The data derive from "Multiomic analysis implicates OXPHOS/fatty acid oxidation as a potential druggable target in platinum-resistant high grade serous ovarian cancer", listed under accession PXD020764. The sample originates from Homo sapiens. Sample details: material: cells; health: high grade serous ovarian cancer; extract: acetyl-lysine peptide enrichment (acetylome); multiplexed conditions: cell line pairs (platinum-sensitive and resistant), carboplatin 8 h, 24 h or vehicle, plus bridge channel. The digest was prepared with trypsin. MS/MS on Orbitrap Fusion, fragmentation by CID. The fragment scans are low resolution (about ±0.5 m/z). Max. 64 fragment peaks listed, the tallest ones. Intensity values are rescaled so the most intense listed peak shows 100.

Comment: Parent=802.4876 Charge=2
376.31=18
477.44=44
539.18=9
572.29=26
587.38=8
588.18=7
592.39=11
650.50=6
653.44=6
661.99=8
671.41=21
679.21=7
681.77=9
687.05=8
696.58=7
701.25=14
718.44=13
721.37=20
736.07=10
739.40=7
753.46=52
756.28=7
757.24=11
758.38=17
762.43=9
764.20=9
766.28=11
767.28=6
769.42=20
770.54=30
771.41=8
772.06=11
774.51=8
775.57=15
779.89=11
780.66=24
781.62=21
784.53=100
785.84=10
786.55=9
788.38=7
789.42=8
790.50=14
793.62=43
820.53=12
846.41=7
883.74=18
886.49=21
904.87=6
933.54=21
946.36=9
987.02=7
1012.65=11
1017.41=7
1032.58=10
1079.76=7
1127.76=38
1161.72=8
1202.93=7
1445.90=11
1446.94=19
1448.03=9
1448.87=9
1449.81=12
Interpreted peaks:
ion	m/z
y1	376.31
y2	477.44
b3	572.29
y3	592.39
b4-H2O	653.44
b4	671.41
y4	721.37
b5	784.53
parent-H2O 2+	793.62
y5	820.53
b6	883.74
y6	933.54
b7	1012.65
y7	1032.58
b8	1127.76
Possible peptides: {"(tmt)-TAK(ac)VLVEDTK(tmt)": "99%"}
PTMs: a TMT 6/10/11-plex tag on the N-terminus, acetylation on K3 and a TMT 6/10/11-plex tag on K10 | Cleavages seen: 7 of 9 | Protein: Talin-1 (TLN1, Q9Y490) | Location: 2022-2031 | Order not shown by the fragments: T1-K3